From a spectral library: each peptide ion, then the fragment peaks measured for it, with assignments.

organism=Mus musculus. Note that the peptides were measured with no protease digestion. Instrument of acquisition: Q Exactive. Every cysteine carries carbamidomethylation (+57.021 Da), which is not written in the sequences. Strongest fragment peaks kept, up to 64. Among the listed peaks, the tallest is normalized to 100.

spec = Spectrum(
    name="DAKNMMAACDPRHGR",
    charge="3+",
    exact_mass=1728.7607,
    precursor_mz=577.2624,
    masses=np.array([102.056,104.053,110.071,120.081,129.102,130.086,136.075,147.112,157.097,159.076,173.128,175.119,179.048,185.091,185.164,187.107,201.123,213.086,213.159,215.139,226.118,227.102,261.160,263.137,271.121,288.149,291.167,314.171,355.069,369.201,397.207,417.190,422.206,431.188,460.233,466.254,486.212,549.226,571.289,605.331,622.352,648.298,679.306,735.327,758.883,771.360,928.499,993.406,1039.484,1040.620,1153.598,1170.520,1301.561,1315.733,1332.632,1337.631,1369.703,1386.765,1398.591,1415.601,1429.707,1496.816,1543.702,2103.946]),
    heights=np.array([5,5,6,7,41,3,5,4,4,3,3,7,3,4,5,3,3,4,3,3,3,4,3,7,3,3,3,3,4,3,3,11,3,4,4,3,14,43,3,6,100,11,3,4,3,4,4,3,6,5,30,11,15,17,4,3,3,18,3,26,8,3,4,5]),
    ion=["","immonium M","immonium H","","","","","","","a2","","y1","","","","","","","","","","","","","","","","","","y3","","b8++","","","","","","","","y5-NH3","y5","","","","","","","b9","y9","","","y10","y11","","","","","","y12-NH3","y12","","","y13",""]
)
Match confidence: 99%

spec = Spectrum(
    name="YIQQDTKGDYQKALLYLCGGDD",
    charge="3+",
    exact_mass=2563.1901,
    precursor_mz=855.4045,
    masses=np.array([115.050,120.081,129.102,131.118,133.043,136.075,173.055,185.128,218.059,229.154,230.076,231.060,240.097,249.071,249.159,253.092,257.123,267.081,274.117,275.080,277.154,298.212,306.092,326.170,345.104,363.113,390.106,390.238,405.212,426.307,437.182,503.191,505.133,523.143,554.317,589.373,636.227,648.298,749.352,799.286,1049.486,1064.461,1136.025,1245.561,1340.614,1357.638,1358.656,1376.681,1471.746,1489.769,1521.731,1539.742,1607.800,1634.801,1652.838,1719.874,1737.921,1747.887,1765.909,1900.969,1910.943,1925.938,1928.967,2042.038]),
    heights=np.array([7,8,30,6,20,78,13,6,15,10,26,10,8,39,100,10,10,22,11,19,35,7,7,36,11,23,45,8,19,7,8,11,17,58,16,7,23,9,7,15,14,7,7,8,14,8,9,8,15,7,13,23,9,14,24,8,13,17,22,7,7,7,21,13]),
    ion=["internal GG","","","","immonium C(cam)","immonium Y","internal GD","internal AL","internal CG","","internal GGD","y2-H2O","","y2","a2","","internal QQ","","","internal CGG","b2","internal ALL","y3","","y4-H2O","y4","internal CGGD","internal LLY","b3","internal KALL","internal YLC","","y5-H2O","y5","","","y6","b5","b6","y7","b9","","","","b11","","","","","","b13-H2O","b13","","b14-H2O","b14","","a15","b15-H2O","b15","a16","b16-H2O","","b16","b17"]
)
Match confidence: 99%